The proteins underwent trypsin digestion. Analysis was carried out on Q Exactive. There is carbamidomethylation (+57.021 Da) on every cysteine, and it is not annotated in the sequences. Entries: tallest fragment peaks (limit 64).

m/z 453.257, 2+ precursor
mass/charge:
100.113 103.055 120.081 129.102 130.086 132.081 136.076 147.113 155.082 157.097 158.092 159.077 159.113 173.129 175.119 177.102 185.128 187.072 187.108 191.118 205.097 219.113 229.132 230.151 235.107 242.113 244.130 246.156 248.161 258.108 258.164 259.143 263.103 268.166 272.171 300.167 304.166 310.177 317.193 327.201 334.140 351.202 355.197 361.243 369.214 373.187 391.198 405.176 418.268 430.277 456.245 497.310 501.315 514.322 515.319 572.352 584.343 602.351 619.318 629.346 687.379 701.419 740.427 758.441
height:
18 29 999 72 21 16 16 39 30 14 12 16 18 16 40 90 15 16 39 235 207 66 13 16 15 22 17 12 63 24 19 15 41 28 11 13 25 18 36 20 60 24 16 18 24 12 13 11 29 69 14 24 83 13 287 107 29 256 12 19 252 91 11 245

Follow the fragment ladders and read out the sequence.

The 2+ precursor ion, m/z 453.257, has neutral mass 904.499 Da.

For the y series, read from the C-terminus and start from water plus a proton (19.018):
y1 147.113: +128.095 = K
y2 248.161: +101.048 = T
y3 361.243: +113.082 = L/I
y4 418.268: +57.025 = G
y5 515.319: +97.051 = P
y6 602.351: +87.032 = S
y7 701.419: +99.068 = V
y8 758.441: +57.022 = G
From the last y ion to the intact peptide (MH+): 147.07 = F

Beginning at a proton (1.007), read the b ions from the N-terminus:
b2 205.097: +204.090 = a gap that may be F + G (this step gives no order)
b3 304.166: +99.069 = V
b4 391.198: +87.032 = S

Matched to FGVSPGLTK, 904.502 Da calc. Note that the steps do not separate L from I.

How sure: confident, 99%
Labelled peaks: 120.081 -> imm(F), 129.102 -> y1-H2O, 130.086 -> y1-NH3, 147.113 -> y1, 155.082 -> internal-PG, 157.097 -> internal-GV, 159.113 -> internal-VS-CO, 177.102 -> a2, 187.108 -> internal-VS, 205.097 -> b2, 230.151 -> y2-H2O, 242.113 -> internal-SPG, 244.130 -> internal-GVS, 248.161 -> y2, 258.164 -> y5++, 268.166 -> internal-PGL, 304.166 -> b3, 355.197 -> internal-SPGL, 361.243 -> y3, 369.214 -> internal-PGLT, 373.187 -> b4-H2O, 391.198 -> b4, 418.268 -> y4, 497.310 -> y5-H2O, 515.319 -> y5, 584.343 -> y6-H2O, 602.351 -> y6, 701.419 -> y7, 740.427 -> y8-H2O, 758.441 -> y8